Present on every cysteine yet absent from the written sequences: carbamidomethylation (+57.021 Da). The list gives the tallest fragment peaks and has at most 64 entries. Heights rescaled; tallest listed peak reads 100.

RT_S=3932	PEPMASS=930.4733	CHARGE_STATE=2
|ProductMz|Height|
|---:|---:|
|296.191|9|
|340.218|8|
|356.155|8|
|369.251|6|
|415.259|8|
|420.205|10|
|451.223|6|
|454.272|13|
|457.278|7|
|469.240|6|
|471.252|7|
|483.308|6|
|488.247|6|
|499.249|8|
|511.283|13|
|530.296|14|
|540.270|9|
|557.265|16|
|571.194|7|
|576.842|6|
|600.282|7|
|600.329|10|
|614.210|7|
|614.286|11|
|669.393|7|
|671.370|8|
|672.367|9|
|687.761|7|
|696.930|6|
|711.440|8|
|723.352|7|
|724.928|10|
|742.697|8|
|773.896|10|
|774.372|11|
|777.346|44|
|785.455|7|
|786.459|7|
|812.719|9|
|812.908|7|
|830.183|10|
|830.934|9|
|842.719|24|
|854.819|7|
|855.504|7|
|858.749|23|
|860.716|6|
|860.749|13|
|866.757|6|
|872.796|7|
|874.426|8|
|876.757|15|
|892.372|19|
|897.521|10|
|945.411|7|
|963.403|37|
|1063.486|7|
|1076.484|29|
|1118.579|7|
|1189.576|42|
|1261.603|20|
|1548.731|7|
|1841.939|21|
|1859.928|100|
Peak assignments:
420.205	y4
557.265	y5 +H
614.286	y6 +G
777.346	y7 +Y
892.372	y8 +D
963.403	y9 +A
1076.484	y10 +I
1189.576	y11 +L
723.352	y15++
415.259	b4
600.329	b7 +GGA
671.370	b8 +A
897.521	b10 +LI
945.411	y9-H2O
296.191	b3-H2O
454.272	b5-H2O
511.283	b6-H2O
1859.928	p
ID: ISLTGGAALIADYGHDGTK - 99%
Precursor mass error: -5.6 ppm
Cleavages seen: 10 of 18
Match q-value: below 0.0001
Protein match: Protein arginine methyltransferase NDUFAF7, mitochondrial (NDUFAF7, Q2KHV5)
Precursor neutral mass: 1858.932 Da
Order not fixed by the main ion series: I1-T4, G5-A7, D16-K19

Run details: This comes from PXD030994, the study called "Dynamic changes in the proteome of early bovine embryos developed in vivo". The sample derives from Bos taurus. The sample: strain: Holstein (donor dams); material: pooled embryos; setting: developed in vivo; time: 8-12 cell stage. Proteolysis: trypsin. Source instrument: timsTOF Pro.